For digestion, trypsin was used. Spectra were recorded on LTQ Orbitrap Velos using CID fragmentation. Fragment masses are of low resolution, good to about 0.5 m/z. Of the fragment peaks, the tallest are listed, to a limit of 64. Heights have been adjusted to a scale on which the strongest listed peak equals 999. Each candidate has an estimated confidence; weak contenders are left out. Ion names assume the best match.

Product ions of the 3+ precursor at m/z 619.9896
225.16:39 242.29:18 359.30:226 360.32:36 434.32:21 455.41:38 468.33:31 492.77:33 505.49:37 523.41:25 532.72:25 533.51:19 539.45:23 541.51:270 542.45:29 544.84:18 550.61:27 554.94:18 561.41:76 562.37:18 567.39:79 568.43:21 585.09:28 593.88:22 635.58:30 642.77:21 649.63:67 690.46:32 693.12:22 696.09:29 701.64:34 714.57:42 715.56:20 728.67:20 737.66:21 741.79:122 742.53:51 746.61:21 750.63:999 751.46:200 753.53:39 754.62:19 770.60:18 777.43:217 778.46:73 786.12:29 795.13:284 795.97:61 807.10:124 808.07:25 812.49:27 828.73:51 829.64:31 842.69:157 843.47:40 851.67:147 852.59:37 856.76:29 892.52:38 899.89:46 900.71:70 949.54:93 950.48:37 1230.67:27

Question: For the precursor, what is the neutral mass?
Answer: 1856.947 Da [(m/z − 1.00728) × 3].

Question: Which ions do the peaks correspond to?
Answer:
359.30,y3 +LAR
561.41,y5 +SD
690.46,y6 +E
777.43,y7 +S
949.54,y9 +GD
696.09,y12^2+ +VWR
746.61,y13^2+ +T
795.13,y14^2+ +P
851.67,y15^2+ +I
468.33,b4
567.39,b5 +V
753.53,b6 +W
455.41,b7^2+ +R
541.51,b9^2+ +GD
585.09,b10^2+ +S
649.63,b11^2+ +E
693.12,b12^2+ +S
750.63,b13^2+ +D
807.10,b14^2+ +L
242.29,a2
539.45,a5
741.79,b13-H2O^2+ or b13-NH3^2+
842.69,b15^2+ or y15-H2O^2+
360.32,y3 isotope
562.37,y5 isotope
568.43,b5 isotope
754.62,b6 isotope
778.46,y7 isotope
950.48,y9 isotope

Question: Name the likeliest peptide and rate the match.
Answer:
1. RIPTVWRGDSESDLAR, 0.99

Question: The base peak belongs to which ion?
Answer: The peak at m/z 750.63 is the ion b13^2+, which here means the first 13 residues (RIPTVWRGDSESD), charge 2+.

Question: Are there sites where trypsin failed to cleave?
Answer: 2, on the C-terminal side of R1 and R7.

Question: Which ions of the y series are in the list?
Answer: y3, y5, y6, y7, y9, y12, y13, y14 and y15.

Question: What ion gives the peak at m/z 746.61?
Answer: The ion y13^2+ accounts for m/z 746.61: the last 13 residues (TVWRGDSESDLAR), charge 2+.